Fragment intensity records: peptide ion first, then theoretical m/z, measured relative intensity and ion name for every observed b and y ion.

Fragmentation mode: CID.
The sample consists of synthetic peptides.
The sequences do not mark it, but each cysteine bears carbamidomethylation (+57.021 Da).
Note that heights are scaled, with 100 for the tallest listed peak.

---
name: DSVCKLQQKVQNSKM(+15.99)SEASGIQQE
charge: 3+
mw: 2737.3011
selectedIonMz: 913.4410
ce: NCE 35
peak_mz: [276.1190, 352.1758, 404.1776, 462.1653, 480.2344, 517.2617, 544.2819, 574.2831, 590.2603, 593.8161, 612.2823, 657.8453, 661.3151, 703.3444, 712.8198, 714.8668, 732.3522, 758.3828, 776.8490, 822.4303, 826.3832, 831.4029, 861.3948, 890.4307, 895.9480, 939.4641, 948.4269, 954.4600, 959.4615, 1003.9854, 1018.4893, 1039.5039, 1075.0314, 1083.0199, 1087.5564, 1095.4623, 1111.5306, 1139.0789, 1168.0726, 1186.6249, 1219.0941, 1223.5573, 1232.1019, 1296.1312, 1310.5892, 1314.6835, 1424.6322, 1552.6908]
rel: [3, 2, 5, 3, 1, 1, 2, 4, 3, 5, 2, 4, 10, 10, 11, 9, 10, 10, 5, 8, 10, 18, 6, 9, 27, 4, 4, 6, 6, 25, 8, 31, 12, 26, 2, 4, 16, 8, 100, 4, 9, 19, 84, 3, 3, 2, 3, 1]
ann: ["y2", "b6++", "y3", "b4", "b8++", "y4", "b9++", "y5", "b5", "b10++", "y11++", "b11++", "y6", "b6", "y13++", "b12++", "y7", "b13++", "y14++", "b14++", "y15++", "b7", "y8", "y16++", "b15++", "b16++", "y9", "y17++", "b8", "b17++", "y18++", "b18++", "y19++", "b19++", "b9", "y10", "b20++", "y20++", "b21++", "b10", "y21++", "y11", "b22++", "b23++", "y12", "b11", "y13", "y14"]

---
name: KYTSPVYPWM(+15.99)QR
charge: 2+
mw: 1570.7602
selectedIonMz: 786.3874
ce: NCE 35
peak_mz: [292.1656, 393.2133, 480.2453, 546.7684, 590.2844, 640.8082, 676.3665, 722.3399, 733.3450, 839.4298, 896.4083, 995.4767, 1092.5295, 1122.5619, 1179.5615, 1280.6093, 1443.6726]
rel: [8, 3, 14, 8, 5, 5, 19, 11, 100, 43, 43, 8, 92, 3, 27, 35, 14]
ann: ["b2", "b3", "b4", "y8++", "y9++", "y10++", "b6", "y11++", "y5", "b7", "y6", "y7", "y8", "b9", "y9", "y10", "y11"]

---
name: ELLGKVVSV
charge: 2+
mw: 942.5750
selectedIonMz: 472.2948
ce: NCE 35
peak_mz: [205.1183, 243.1339, 304.1867, 351.2314, 356.2180, 403.2551, 413.2395, 413.7553, 531.3501, 541.3344, 588.3715, 640.4028, 701.4556, 739.4713, 826.5033]
rel: [100, 20, 14, 62, 9, 12, 15, 19, 11, 1, 70, 3, 42, 19, 14]
ann: ["y2", "b2", "y3", "y7++", "b3", "y4", "b4", "b8++", "y5", "b5", "y6", "b6", "y7", "b7", "b8"]

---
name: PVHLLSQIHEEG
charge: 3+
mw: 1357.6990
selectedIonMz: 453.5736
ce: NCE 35
peak_mz: [197.1284, 205.0819, 224.1394, 280.6814, 324.1974, 334.1245, 356.6667, 388.2267, 400.1827, 444.7687, 447.2714, 471.1834, 513.2667, 560.3555, 577.8195, 581.7962, 584.2675, 631.3304, 642.3408, 647.3875, 712.3260, 775.4461, 799.3581, 888.5302, 912.4421]
rel: [4, 5, 5, 45, 62, 29, 7, 20, 29, 48, 73, 52, 20, 21, 29, 14, 100, 18, 29, 7, 12, 7, 62, 2, 4]
ann: ["b2", "y2", "b4++", "b5++", "b6++", "y3", "y6++", "b7++", "y7++", "b8++", "b4", "y4", "y9++", "b5", "b10++", "y10++", "y5", "y11++", "b11++", "b6", "y6", "b7", "y7", "b8", "y8"]

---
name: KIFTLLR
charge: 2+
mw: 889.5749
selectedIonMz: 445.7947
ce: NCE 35
peak_mz: [175.1190, 242.1863, 288.2030, 389.2547, 401.2871, 502.3347, 603.3865, 649.4032, 716.4705, 762.4872]
rel: [3, 6, 3, 2, 5, 14, 2, 100, 3, 63]
ann: ["y1", "b2", "y2", "b3", "y3", "y4", "b5", "y5", "b6", "y6"]